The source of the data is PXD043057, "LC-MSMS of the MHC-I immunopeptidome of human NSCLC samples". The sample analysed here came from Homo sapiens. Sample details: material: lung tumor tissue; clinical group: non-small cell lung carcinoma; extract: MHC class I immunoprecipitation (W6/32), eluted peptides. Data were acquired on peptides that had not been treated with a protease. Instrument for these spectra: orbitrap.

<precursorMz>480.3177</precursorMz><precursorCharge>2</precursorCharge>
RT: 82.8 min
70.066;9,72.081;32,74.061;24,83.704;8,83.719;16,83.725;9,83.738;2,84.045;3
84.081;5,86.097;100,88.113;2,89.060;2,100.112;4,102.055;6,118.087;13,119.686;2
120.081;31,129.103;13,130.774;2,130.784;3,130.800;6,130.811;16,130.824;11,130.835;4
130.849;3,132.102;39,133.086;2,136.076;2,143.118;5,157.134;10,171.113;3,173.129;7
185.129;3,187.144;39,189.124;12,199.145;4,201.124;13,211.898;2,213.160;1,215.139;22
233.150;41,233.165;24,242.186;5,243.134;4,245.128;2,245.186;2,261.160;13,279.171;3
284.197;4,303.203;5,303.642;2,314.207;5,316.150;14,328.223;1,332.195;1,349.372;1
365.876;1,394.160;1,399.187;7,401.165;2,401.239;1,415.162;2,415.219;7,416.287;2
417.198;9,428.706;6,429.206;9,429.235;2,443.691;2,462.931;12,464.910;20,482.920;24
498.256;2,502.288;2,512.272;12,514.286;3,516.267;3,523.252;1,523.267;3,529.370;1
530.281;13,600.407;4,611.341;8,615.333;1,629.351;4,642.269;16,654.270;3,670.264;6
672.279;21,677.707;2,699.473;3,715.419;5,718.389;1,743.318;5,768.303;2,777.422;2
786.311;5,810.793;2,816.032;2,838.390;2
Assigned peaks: 118.087: y1+ +V | 303.203: y3+ +KG | 416.287: y4+ +L | 529.370: y5+ +I | 600.407: y6+ +A | 699.473: y7+ +V | 261.160: b2+ +FL | 233.165: a2+ | 284.197: int(LVA) | 72.081: V immonium | 84.081: K-NH3 immonium | 86.097: L/I immonium | 120.081: F immonium
Best candidate: FLVAILKGV
Match probability: 50%
Lower-ranked matches: FLVAIIKGV, probability 50%